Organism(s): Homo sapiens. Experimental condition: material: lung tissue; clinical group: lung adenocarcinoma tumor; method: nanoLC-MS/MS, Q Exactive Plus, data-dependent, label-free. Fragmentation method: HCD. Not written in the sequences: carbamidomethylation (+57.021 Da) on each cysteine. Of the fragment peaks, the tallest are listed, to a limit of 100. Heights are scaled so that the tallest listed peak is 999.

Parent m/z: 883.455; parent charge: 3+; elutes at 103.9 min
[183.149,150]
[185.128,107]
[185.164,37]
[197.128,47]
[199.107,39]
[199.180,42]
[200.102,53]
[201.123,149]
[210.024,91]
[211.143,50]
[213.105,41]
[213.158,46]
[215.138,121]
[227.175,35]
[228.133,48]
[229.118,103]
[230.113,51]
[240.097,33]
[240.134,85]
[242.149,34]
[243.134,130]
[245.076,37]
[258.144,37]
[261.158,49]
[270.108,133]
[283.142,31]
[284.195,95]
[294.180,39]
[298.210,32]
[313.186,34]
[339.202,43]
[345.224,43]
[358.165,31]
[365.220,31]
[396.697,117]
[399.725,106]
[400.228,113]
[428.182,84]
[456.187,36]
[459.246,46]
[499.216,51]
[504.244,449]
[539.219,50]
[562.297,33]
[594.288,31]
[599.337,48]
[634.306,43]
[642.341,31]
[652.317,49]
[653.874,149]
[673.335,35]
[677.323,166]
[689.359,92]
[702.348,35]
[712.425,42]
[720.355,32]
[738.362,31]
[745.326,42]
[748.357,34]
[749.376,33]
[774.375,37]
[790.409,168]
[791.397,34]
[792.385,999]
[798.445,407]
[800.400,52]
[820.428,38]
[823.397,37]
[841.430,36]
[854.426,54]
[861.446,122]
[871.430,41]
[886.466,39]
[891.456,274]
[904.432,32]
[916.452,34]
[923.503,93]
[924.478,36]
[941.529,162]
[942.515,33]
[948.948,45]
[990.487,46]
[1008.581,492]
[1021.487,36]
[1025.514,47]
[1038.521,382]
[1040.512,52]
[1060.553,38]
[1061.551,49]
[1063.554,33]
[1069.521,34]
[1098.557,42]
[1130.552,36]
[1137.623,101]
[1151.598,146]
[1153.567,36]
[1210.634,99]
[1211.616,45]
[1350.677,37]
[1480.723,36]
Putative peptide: DLKELLTQPGDWTLFVPTNDAFK
Match probability: 0.99
Calculated mass: 2647.3534 Da; Matched intensity: 38%; Backbone bonds with an ion: 12 of 22; Protein match: Periostin (POSTN, Q15063); Residues: 520-542; Protein's organism: Homo sapiens
Peak annotations:
a2: 201.123
b2: 229.118
internal-PGD: 270.108
y2: 294.180
b3-H2O: 339.202
y3: 365.220
y7++: 396.697
internal-PGDW: 456.187
internal-PTNDA: 499.216
y5: 594.288
b5: 599.337
y6-H2O: 677.323
b6: 712.425
b13++: 749.376
y7-H2O: 774.375
y7: 792.385
y15++: 854.426
y8: 891.456
b8: 941.529
y9-NH3: 1021.487
y18++: 1025.514
y9: 1038.521
y10: 1151.598
b11: 1210.634
b13-NH3: 1480.723